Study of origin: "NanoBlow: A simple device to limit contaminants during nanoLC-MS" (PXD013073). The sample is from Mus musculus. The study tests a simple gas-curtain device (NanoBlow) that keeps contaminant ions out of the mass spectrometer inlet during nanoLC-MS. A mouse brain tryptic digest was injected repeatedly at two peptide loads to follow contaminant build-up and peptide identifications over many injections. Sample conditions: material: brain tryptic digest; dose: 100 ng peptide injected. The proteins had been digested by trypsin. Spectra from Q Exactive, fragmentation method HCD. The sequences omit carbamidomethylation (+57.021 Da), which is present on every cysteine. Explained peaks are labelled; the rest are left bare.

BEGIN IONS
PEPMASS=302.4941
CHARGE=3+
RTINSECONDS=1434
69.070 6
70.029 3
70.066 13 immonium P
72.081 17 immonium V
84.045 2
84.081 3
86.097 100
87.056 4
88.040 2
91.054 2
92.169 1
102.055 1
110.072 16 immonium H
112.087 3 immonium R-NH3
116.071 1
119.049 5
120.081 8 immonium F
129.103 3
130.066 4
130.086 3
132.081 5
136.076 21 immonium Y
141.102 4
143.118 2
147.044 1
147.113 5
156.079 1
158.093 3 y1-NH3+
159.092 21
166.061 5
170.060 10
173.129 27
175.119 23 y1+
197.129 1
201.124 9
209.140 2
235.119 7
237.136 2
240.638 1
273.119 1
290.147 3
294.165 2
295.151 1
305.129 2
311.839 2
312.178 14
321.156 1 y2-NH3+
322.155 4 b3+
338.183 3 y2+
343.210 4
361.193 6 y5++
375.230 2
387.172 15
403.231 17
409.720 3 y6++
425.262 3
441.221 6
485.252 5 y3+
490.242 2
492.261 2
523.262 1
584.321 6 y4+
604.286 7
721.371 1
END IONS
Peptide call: SPHVFYR - firm
Theoretical neutral mass: 904.4555 Da | Mass error: +5.4 ppm | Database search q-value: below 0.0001 | Source protein: Ubiquitin carboxyl-terminal hydrolase 9X (Usp9x, P70398) | Protein positions: 593-599 | Species: Mus musculus | Residues the ladder does not order: none